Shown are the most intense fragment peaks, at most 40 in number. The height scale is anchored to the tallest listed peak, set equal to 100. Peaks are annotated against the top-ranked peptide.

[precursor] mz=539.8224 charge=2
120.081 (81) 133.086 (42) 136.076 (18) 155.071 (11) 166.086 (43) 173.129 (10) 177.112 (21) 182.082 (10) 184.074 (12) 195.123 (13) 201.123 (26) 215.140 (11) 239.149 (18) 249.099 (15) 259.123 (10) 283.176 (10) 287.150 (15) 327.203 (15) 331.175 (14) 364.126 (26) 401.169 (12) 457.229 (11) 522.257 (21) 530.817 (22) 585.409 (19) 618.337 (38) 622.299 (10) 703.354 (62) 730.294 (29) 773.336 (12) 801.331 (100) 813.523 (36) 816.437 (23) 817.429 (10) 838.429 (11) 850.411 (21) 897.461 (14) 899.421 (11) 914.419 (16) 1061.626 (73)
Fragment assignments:
b2-NH3 249.099
b6-NH3^2+ 331.175
b3-NH3 364.126
prec-H2O^2+ 530.817
y5 585.409
y7 813.523
Candidates, best first:
  QHDLALLRL, probable
Mods: none; Formula: C48H83N15O13; Bonds covered: 2 of 8; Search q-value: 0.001; Residues the ladder does not order: Q1-H2, D3-L4, A5-L9

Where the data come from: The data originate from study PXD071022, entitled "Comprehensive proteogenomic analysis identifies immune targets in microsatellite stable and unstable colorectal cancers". The sample was obtained from Homo sapiens. Experimental condition: material: primary tumor tissue (colon); clinical group: colorectal adenocarcinoma; extract: HLA class I peptides (W6/32 immunoprecipitation). Was there a digestion step? No, the peptides were measured without protease treatment. MS/MS acquired on Orbitrap Ascend.